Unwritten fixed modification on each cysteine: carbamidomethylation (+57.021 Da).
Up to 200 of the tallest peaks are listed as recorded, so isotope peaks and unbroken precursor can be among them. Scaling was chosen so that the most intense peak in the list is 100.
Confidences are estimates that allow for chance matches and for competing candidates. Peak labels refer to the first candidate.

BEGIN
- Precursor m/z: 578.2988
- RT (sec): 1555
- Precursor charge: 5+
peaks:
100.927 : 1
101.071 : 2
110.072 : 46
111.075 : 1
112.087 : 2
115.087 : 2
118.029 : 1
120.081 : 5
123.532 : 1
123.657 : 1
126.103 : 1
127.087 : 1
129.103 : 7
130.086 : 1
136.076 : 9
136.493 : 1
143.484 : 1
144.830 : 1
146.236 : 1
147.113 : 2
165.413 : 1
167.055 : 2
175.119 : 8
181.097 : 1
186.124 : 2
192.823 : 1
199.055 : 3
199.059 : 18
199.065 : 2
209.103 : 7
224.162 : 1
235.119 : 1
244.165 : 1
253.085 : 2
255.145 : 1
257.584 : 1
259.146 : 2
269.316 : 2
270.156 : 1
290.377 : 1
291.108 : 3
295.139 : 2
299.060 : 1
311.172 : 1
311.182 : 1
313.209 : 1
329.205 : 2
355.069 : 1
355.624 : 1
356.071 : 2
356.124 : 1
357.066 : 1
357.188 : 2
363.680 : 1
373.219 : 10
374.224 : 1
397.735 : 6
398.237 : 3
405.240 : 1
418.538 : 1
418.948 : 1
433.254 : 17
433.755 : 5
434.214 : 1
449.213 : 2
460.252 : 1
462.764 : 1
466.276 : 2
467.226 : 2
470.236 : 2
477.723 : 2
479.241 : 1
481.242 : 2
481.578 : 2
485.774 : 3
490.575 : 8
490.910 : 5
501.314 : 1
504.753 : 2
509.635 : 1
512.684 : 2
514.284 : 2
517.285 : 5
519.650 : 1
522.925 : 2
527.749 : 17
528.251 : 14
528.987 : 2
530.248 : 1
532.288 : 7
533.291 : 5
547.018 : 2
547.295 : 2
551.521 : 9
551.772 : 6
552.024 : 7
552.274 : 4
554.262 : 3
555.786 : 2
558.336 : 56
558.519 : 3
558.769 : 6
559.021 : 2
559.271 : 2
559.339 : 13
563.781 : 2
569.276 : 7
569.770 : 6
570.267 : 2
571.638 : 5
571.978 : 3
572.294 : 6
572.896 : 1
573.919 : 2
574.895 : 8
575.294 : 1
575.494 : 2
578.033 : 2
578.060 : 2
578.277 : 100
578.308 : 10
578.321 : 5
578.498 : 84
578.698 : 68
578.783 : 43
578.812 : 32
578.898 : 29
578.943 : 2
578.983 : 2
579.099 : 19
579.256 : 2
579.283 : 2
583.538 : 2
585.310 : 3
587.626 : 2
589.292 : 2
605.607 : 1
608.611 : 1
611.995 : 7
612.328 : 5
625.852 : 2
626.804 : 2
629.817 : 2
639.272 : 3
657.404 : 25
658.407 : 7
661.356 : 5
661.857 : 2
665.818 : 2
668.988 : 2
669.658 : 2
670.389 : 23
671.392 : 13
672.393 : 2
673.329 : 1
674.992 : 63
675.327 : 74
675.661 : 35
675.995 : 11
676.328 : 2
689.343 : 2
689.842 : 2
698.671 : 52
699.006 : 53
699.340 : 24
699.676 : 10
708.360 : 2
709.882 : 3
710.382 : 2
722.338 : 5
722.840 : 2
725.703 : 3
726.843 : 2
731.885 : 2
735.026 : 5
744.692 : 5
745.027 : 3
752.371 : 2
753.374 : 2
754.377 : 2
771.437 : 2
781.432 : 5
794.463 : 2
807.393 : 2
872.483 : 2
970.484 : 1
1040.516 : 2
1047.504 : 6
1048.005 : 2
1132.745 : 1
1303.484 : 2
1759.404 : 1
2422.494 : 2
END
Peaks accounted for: [(110.072, "imm(H)"), (111.075, "imm(H) 13C"), (112.087, "imm(R-NH3)"), (120.081, "imm(F)"), (175.119, "y1"), (186.124, "int(GK)"), (209.103, "int(AH)"), (270.156, "b4++"), (313.209, "b2"), (329.205, "y6++"), (357.188, "b6++"), (373.219, "y3"), (374.224, "y3 13C"), (397.735, "y7++"), (398.237, "y7++ 13C"), (433.254, "y8++"), (433.755, "y8++ 13C"), (470.236, "b8++"), (490.575, "b13+++"), (490.910, "b13+++ 13C"), (501.314, "y4"), (522.925, "b14+++"), (527.749, "b9++"), (528.251, "b9++ 13C"), (554.262, "int(PPPFD)"), (555.786, "y10-NH3++"), (558.336, "y5"), (574.895, "parent-NH3^5"), (587.626, "b16+++"), (611.995, "y17+++"), (612.328, "y17+++ 13C"), (657.404, "y6"), (658.407, "y6 13C"), (661.356, "y12++"), (661.857, "y12++ 13C"), (674.992, "b18+++"), (675.327, "b18+++ 13C"), (675.661, "b18+++ 13C2"), (675.995, "b18+++ 13C3"), (698.671, "b19+++"), (699.006, "b19+++ 13C"), (699.340, "b19+++ 13C2"), (699.676, "b19+++ 13C3"), (709.882, "y13++"), (710.382, "y13++ 13C"), (725.703, "y20+++"), (726.843, "b13-NH3++"), (794.463, "y7"), (1047.504, "b19++"), (1048.005, "b19++ 13C")]
Top hit: RRPESSPEDSATRPPPFDAHVGKPTR, 90%
Modified residues: none
Theoretical neutral mass: 2886.4485 Da
Mass error: +3.2 ppm
Source protein: Protein Shroom2 (SHROOM2, Q13796)
Order taken from the database: P3-E4, P7-E8, S10-R13, F17-D18, P24-T25

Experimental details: Sample organism: Homo sapiens. Sample conditions: strain: HEK293; material: cells; fraction: 07. Protein digestion was performed with trypsin. Fragmentation was carried out by HCD.